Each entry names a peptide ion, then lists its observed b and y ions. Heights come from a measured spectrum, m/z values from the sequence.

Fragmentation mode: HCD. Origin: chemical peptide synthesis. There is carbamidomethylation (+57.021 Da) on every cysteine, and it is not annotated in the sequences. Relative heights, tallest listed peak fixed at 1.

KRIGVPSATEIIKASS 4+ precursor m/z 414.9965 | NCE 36
    106.050;0.31 = y1
    193.082;0.07 = y2
    253.153;0.10 = y5^2+
    264.119;0.02 = y3
    277.692;0.10 = b5^2+
    285.203;0.03 = b2
    309.695;0.10 = y6^2+
    326.219;0.12 = b6^2+
    369.735;0.48 = b7^2+
    392.214;0.95 = y4
    405.253;0.60 = b8^2+
    455.309;0.05 = b4
    455.777;0.34 = b9^2+
    505.298;1.00 = y5
    520.298;0.38 = b10^2+
    554.377;0.50 = b5
    576.840;0.05 = b11^2+
    618.382;0.24 = y6
    738.462;0.05 = b7
    747.425;0.05 = y7
    809.499;0.10 = b8
    910.547;0.03 = b9
    1039.589;0.05 = b10

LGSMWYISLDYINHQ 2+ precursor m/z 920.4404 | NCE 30
    147.076;0.11 = y1
    171.113;0.13 = b2
    258.145;0.70 = b3
    284.135;0.51 = y2
    389.185;0.14 = b4
    398.178;0.68 = y3
    495.238;0.02 = y8^2+
    511.262;0.23 = y4
    575.265;0.27 = b5
    674.326;0.41 = y5
    738.328;0.25 = b6
    789.353;0.34 = y6
    851.412;0.08 = b7
    902.437;0.25 = y7
    938.444;0.03 = b8
    989.469;1.00 = y8
    1102.553;0.67 = y9
    1265.616;0.64 = y10
    1451.695;0.25 = y11

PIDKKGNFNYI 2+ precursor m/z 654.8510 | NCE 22
    211.144;0.14 = b2
    295.165;0.12 = y2
    326.171;0.13 = b3
    409.208;0.02 = y3
    454.266;0.04 = b4
    492.269;0.01 = y8^2+
    507.772;0.18 = b9^2+
    549.783;0.06 = y9^2+
    582.361;0.04 = b5
    589.304;1.00 = b10^2+
    606.325;0.07 = y10^2+
    639.382;0.01 = b6
    753.425;0.02 = b7
    855.436;0.05 = y7
    900.494;0.05 = b8
    983.531;0.10 = y8
    1014.537;0.09 = b9
    1098.558;0.18 = y9
    1211.642;0.02 = y10

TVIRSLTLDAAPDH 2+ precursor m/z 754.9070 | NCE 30
    156.077;0.56 = y1
    201.123;0.06 = b2
    271.104;0.12 = y2
    368.156;1.00 = y3
    439.194;0.11 = y4
    500.295;0.05 = b9^2+
    510.231;0.20 = y5
    535.814;0.05 = b10^2+
    625.258;0.08 = y6
    884.556;0.05 = b8
    999.583;0.36 = b9
    1070.620;0.17 = b10
    1141.658;0.86 = b11
    1353.737;0.24 = b13